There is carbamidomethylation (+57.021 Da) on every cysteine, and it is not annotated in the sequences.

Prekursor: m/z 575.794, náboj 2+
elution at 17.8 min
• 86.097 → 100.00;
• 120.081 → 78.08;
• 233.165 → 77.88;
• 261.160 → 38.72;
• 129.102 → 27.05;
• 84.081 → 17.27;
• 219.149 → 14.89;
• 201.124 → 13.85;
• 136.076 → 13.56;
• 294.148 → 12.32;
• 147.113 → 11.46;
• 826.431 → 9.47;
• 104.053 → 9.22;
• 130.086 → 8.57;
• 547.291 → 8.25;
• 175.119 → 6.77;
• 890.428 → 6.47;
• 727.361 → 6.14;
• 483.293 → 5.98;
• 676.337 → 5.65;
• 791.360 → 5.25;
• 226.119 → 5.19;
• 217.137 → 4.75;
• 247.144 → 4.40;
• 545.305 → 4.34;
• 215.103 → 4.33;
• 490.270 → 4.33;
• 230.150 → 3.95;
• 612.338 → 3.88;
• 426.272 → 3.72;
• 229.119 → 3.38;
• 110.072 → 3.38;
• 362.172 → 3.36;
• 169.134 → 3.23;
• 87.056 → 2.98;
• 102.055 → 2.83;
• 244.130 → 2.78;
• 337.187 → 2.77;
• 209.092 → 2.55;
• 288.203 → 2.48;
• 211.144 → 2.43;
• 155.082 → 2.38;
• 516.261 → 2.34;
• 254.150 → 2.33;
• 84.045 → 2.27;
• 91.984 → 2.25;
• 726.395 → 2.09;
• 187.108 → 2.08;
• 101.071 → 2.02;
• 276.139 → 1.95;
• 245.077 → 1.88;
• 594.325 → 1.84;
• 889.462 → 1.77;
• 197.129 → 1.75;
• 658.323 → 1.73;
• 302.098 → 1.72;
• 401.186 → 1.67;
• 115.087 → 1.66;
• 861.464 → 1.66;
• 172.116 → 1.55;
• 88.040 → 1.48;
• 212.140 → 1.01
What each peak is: 147.113 (y1); 294.148 (y2); 490.270 (y4); 547.291 (y5); 676.337 (y6); 791.360 (y7); 890.428 (y8); 261.160 (b2); 129.102 (y1-H2O); 130.086 (y1-NH3); 230.150 (y2-CH4SO); 276.139 (y2-H2O); 426.272 (y4-CH4SO); 483.293 (y5-CH4SO); 612.338 (y6-CH4SO); 658.323 (y6-H2O); 727.361 (y7-CH4SO); 826.431 (y8-CH4SO); 233.165 (a2); 155.082 (int GP); 169.134 (int PV-CO); 187.108 (int VD-CO); 197.129 (int PV); 215.103 (int VD); 219.149 (int FV-CO); 245.077 (int DE); 247.144 (int FV); 254.150 (int GPV); 302.098 (int DEG); 362.172 (int FVD); 401.186 (int GPVM(+15.99)); 84.045 (imm(E-H2O)); 84.081 (imm(K-NH3)); 86.097 (imm(L/I)); 88.040 (imm(D)); 102.055 (imm(E)); 104.053 (imm(M)); 120.081 (imm(F))
Proposed sequence: IFVDEGPVM(+15.99)K [very high, 99%]
Mods: oxidation on M9; Molecular formula: C52H83N11O16S; Theoretical neutral mass: 1149.5740 Da; Explained intensity: 85%; Cleavages seen: 7 of 9; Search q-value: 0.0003; Protein: Large ribosomal subunit protein uL22 (rplV, A0A191W6J7); Protein's organism: Vibrio anguillarum; Precursor neutral mass: 1149.573 Da

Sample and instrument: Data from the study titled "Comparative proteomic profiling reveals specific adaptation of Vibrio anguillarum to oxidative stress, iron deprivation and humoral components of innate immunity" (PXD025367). Species of origin: Vibrio anguillarum. The peptides come from proteins digested with trypsin. Precursors were fragmented using HCD; instrument: Q Exactive.